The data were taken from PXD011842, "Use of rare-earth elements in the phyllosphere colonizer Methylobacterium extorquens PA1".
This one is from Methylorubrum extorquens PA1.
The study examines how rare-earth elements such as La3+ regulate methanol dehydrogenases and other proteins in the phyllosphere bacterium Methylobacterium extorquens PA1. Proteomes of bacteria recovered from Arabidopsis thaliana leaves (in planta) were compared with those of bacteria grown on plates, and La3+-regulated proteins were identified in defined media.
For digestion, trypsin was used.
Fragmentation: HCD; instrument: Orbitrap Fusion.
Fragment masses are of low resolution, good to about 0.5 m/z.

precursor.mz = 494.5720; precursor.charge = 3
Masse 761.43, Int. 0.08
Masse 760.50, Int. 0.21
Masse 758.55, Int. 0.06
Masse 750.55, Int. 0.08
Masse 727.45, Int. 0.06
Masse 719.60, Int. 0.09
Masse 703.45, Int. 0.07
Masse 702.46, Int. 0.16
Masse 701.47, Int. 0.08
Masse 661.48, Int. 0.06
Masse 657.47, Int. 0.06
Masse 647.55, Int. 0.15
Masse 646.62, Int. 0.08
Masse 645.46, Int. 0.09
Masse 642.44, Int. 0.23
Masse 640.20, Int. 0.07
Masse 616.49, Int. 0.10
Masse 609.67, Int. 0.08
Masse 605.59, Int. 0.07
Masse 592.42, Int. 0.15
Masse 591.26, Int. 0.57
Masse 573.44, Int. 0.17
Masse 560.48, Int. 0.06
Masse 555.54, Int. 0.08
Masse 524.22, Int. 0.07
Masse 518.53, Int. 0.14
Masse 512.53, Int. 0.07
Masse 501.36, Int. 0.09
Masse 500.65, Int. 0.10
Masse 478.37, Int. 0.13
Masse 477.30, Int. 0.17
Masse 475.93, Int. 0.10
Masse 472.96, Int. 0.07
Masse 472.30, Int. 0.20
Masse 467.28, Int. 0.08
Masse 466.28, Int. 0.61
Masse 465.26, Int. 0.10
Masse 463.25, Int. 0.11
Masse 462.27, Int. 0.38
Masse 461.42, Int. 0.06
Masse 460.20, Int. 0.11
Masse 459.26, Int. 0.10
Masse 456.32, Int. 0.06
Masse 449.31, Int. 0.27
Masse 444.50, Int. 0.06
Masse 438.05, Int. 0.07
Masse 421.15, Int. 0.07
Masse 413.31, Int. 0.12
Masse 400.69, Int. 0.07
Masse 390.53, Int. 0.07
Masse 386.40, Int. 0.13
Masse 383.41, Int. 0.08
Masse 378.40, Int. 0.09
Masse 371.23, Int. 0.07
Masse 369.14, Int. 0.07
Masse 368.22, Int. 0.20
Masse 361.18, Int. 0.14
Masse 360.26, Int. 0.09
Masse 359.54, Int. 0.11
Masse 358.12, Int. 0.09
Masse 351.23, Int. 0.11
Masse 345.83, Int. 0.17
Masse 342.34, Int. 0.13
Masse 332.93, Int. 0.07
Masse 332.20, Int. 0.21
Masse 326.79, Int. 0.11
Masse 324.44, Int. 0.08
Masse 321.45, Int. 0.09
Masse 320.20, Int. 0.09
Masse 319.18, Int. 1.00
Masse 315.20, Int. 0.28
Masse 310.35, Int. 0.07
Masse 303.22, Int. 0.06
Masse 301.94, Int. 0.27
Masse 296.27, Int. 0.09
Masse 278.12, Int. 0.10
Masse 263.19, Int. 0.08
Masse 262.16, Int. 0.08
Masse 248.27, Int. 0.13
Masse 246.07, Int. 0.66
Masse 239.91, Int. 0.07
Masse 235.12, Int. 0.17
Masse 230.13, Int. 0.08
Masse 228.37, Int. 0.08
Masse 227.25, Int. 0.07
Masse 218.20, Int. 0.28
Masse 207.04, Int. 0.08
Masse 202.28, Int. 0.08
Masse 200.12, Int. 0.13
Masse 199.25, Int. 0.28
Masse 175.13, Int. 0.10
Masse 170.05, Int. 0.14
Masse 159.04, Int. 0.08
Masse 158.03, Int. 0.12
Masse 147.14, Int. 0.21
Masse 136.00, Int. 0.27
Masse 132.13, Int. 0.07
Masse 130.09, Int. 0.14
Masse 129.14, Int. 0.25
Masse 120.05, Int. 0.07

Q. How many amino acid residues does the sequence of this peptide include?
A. It has 12 residues.

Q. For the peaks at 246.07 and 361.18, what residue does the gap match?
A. The match is aspartate (D): gap 115.11, residue mass 115.03.

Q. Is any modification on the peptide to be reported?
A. No, none.

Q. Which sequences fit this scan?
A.
1. WKDVYAQETDAR | 99%

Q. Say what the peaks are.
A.
- 246.07: y2
- 591.26: y5
- 462.27: y4
- 315.20: b2
- 136.00: imm. Y
- 477.30: y8^2
- 592.42: y5+i
- 361.18: y3
- 463.25: y4+i
- 175.13: y1
- 360.26: y6^2

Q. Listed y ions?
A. y1, y2, y3, y4, y5, y6 and y8.

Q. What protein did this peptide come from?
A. NAD-dependent malic enzyme (dme, A0A1S1P810), residues 240 to 251 (not unique: other genes encoding it, 1).

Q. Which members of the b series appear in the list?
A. b2.